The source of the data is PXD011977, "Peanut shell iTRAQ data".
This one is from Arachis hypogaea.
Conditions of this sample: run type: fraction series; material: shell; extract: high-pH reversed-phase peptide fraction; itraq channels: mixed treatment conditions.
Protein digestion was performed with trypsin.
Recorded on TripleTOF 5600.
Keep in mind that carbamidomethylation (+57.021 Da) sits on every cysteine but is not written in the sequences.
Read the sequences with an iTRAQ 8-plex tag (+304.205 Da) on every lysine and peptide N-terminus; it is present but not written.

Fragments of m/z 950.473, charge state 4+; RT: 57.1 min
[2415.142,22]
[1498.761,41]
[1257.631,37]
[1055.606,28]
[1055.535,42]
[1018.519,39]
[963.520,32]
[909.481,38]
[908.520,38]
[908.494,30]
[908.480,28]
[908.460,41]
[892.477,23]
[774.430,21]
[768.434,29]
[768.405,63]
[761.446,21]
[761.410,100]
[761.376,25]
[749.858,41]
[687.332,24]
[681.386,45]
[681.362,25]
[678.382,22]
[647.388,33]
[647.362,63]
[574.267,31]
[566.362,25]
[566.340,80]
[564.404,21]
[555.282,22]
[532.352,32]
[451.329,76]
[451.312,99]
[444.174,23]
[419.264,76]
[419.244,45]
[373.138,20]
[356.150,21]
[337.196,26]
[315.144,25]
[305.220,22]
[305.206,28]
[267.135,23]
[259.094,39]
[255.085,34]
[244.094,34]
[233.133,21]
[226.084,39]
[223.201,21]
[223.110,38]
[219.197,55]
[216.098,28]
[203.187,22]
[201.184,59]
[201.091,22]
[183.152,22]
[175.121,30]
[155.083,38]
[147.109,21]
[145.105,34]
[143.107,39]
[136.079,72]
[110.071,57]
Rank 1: NIDNFFAENEMLAFSMHVVPGISYSN[+0.9840]DK, 90%
Chemical formula: C156[13C]14H256N40[15N]2O52S2; Intensity explained: 33%; Bonds covered: 12 of 27; From protein: Catalase (Ahy_A08g037744, A0A445BRP0); Residues: 311-338; Precursor neutral mass: 3797.863 Da
Fragment matches: 110.071 immonium H | 373.138 internal-ENE | 419.264 b1+ | 444.174 internal-AENE | 451.312 y1+ | 566.340 y2+ | 647.362 b3+ | 681.362 y3+ | 761.410 b4+ | 768.405 y4+ | 908.480 b5+ | 1018.519 y6+ | 1055.535 b6+ | 1257.631 b19++ | 2415.142 b18+